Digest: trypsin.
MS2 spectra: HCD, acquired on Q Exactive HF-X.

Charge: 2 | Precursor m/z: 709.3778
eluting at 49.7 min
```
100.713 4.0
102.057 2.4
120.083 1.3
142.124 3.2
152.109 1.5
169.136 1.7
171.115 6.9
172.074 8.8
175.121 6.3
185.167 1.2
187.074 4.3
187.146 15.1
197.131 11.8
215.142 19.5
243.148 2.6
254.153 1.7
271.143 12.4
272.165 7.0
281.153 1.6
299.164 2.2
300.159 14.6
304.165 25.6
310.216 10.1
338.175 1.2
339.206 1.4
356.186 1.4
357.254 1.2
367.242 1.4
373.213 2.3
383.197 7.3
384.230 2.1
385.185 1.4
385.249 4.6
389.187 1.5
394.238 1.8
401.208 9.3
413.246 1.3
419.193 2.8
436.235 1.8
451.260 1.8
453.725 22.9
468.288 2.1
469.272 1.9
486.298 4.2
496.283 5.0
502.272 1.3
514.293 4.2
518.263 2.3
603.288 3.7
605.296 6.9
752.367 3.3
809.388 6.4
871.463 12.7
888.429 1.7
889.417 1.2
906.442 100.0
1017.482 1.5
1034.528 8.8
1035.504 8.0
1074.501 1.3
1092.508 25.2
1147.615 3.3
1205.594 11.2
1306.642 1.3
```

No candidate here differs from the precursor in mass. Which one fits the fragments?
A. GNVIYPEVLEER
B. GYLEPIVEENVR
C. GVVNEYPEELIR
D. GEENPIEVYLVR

GNVIYPEVLEER, option A.

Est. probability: 99%
Annotation: {"y1+": 175.121, "y2+": 304.165, "y7+": 871.463, "y7++": 436.235, "y8+": 1034.528, "y9+": 1147.615, "b2+": 172.074, "b3+": 271.143, "b4+": 384.230, "a3+": 243.148, "Imm-E": 102.057}